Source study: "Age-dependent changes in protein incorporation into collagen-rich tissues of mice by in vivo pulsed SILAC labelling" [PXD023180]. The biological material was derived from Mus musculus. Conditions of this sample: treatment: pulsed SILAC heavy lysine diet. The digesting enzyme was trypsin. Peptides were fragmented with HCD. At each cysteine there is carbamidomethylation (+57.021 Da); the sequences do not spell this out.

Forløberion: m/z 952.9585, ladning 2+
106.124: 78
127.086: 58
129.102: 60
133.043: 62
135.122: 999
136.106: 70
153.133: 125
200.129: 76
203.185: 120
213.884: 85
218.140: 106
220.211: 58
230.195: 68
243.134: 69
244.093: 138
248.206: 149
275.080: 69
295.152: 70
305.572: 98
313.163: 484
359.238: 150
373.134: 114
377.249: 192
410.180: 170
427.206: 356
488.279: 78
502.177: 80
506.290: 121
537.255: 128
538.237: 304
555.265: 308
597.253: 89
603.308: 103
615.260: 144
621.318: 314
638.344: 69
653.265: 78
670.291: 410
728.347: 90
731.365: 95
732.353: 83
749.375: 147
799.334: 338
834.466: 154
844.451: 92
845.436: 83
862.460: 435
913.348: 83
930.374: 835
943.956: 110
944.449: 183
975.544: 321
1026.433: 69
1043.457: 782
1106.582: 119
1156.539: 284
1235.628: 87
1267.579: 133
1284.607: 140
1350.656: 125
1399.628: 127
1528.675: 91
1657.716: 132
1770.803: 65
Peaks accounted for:
mz,ion
153.133,y1
313.163,y2
427.206,y3
555.265,y4
670.291,y5
799.334,y6
930.374,y7
1043.457,y8
1156.539,y9
1284.607,y10
1399.628,y11
1528.675,y12
1657.716,y13
1770.803,y14
248.206,b2
377.249,b3
506.290,b4
621.318,b5
749.375,b6
862.460,b7
975.544,b8
488.279,b8^2
1106.582,b9
1235.628,b10
1350.656,b11
135.122,y1-H2O
136.106,y1-NH3
295.152,y2-H2O
410.180,y3-NH3
537.255,y4-H2O
538.237,y4-NH3
653.265,y5-NH3
913.348,y7-NH3
1026.433,y8-NH3
1267.579,y10-NH3
230.195,b2-H2O
359.238,b3-H2O
603.308,b5-H2O
731.365,b6-H2O
732.353,b6-NH3
844.451,b7-H2O
845.436,b7-NH3
220.211,a2
834.466,a7
943.956,p-H2O^2
944.449,p-NH3^2
243.134,LE internal
244.093,DQ internal
275.080,NC internal
373.134,EDQ internal
502.177,EEDQ internal
133.043,immonium C(cam)
Top candidate: K(+6.02)LEEDQIIMEDQNCK(+6.02) (prob. 99%)
PTMs: a heavy SILAC label on K1 and a heavy SILAC label on K15 | Monoisotopic mass: 1903.9058 Da | Matched intensity: 91% | Cleavages seen: 14 of 14 | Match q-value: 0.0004 | Species: Mus musculus | Residues the ladder does not order: none